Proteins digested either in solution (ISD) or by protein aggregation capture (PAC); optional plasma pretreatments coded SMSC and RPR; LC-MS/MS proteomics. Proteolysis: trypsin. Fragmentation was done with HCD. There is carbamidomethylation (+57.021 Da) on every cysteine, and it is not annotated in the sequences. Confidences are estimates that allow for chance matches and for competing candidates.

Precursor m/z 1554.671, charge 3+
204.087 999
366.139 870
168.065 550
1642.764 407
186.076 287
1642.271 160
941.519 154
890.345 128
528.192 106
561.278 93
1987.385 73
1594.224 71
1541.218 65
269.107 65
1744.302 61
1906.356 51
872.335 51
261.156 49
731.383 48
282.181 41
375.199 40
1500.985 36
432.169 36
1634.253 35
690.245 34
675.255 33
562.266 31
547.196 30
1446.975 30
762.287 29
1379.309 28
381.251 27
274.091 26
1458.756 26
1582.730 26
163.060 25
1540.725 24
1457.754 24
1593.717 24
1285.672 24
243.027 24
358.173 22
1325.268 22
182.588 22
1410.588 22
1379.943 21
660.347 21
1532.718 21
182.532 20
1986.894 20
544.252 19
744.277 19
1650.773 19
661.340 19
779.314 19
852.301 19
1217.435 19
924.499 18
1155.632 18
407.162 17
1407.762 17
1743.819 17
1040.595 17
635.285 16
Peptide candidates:
1. MHYDQSQPPYYNVTAMNVPIAVWNGGK carrying about 1582 Da of N-glycan of unsettled composition: good
Ions assigned: 168.065 is HexNAc-2H2O oxonium, 186.076 is HexNAc-H2O oxonium, 204.087 is HexNAc oxonium, 261.156 is y3, 269.107 is b2, 282.181 is internal-PIA, 358.173 is y4-NH3, 366.139 is HexHexNAc oxonium, 375.199 is y4, 381.251 is internal-VPIA, 432.169 is b3, 528.192 is Hex2HexNAc oxonium, 544.252 is y5-NH3, 547.196 is b4, 561.278 is y5, 635.285 is internal-PPYYN, 660.347 is y6, 675.255 is b5, 731.383 is y7, 744.277 is b6-H2O, 762.287 is b6, 872.335 is b7-H2O, 890.345 is b7, 924.499 is y9-NH3, 941.519 is y9, 1040.595 is y10, 1285.672 is y12, 1410.588 is b11, 1457.754 is y14, 1458.756 is y14 isotope, 1540.725 is Y0++, 1541.218 is Y0++ isotope, 1642.271 is Y1++, 1642.764 is Y1++ isotope, 1986.894 is Y5++, 1987.385 is Y5++ isotope